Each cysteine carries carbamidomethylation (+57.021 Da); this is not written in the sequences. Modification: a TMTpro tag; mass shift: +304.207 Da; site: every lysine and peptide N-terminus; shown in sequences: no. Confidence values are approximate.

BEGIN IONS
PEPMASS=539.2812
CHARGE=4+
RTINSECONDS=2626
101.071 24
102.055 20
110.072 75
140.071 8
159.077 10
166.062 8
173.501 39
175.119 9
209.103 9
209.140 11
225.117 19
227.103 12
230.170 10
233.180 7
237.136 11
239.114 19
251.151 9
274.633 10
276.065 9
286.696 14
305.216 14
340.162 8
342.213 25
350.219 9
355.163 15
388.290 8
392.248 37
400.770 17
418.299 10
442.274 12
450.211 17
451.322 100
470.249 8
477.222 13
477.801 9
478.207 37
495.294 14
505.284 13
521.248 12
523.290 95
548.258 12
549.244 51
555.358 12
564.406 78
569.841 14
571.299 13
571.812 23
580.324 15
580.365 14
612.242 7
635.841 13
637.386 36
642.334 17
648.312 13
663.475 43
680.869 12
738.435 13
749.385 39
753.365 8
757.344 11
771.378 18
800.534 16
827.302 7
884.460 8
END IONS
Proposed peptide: LHQLSGSDQLEATAHSR
P(correct): 90%
PTMs: only the fixed ones; Theoretical neutral mass: 2153.1150 Da; Bonds covered: 11 of 16; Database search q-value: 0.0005; Protein: C-Jun-amino-terminal kinase-interacting protein 4 (Spag9, Q58A65); Protein's organism: Mus musculus; Precursor neutral mass: 2153.096 Da
Identified fragments:
110.072: imm(H)
342.213: b3++
101.071: imm(Q)
571.812: b8++
102.055: imm(E)
771.378: y7
642.334: y6
305.216: whole tag
571.299: y5
635.841: b9++
555.358: b2
442.274: b5++
418.299: b1
175.119: y1
753.365: y7-H2O
884.460: y8
470.249: y4

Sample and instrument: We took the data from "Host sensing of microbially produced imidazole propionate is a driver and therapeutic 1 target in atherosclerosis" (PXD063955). Sample: Mus musculus. Proteolytic enzyme: trypsin. The peptide ions were fragmented by HCD; the mass spectrometer was Orbitrap Fusion.